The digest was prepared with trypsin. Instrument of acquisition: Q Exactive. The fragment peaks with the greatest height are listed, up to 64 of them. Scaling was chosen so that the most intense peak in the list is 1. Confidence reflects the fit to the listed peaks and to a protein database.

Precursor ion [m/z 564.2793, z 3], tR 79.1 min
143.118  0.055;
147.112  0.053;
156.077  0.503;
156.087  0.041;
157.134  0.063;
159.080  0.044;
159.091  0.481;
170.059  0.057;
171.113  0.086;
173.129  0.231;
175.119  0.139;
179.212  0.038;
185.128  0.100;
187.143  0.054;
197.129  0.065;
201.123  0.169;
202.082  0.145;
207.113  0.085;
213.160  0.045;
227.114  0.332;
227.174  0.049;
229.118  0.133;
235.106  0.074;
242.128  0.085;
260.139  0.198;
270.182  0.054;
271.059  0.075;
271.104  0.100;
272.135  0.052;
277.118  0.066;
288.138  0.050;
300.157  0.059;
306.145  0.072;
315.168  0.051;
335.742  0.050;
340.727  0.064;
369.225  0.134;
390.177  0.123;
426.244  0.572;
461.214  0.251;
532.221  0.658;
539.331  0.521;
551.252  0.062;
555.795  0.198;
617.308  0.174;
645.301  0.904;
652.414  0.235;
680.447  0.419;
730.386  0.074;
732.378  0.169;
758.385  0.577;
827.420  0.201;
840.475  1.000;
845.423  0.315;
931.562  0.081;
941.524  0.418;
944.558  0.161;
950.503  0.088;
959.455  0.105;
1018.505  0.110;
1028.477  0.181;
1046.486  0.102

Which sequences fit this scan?
- RDMELLSNSLAAYAH	high

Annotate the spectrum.
156.077 y1; 227.114 y2; 272.135 b2; 306.145 internal AAY; 315.168 internal LSN; 390.177 y3; 461.214 y4; 532.221 b4; 617.308 a5; 645.301 b5; 730.386 a6; 758.385 b6; 845.423 b7; 959.455 b8; 1028.477 b9-H2O; 1046.486 b9

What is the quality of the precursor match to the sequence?
Theory gives m/z 564.2788; the error is then +1.0 ppm.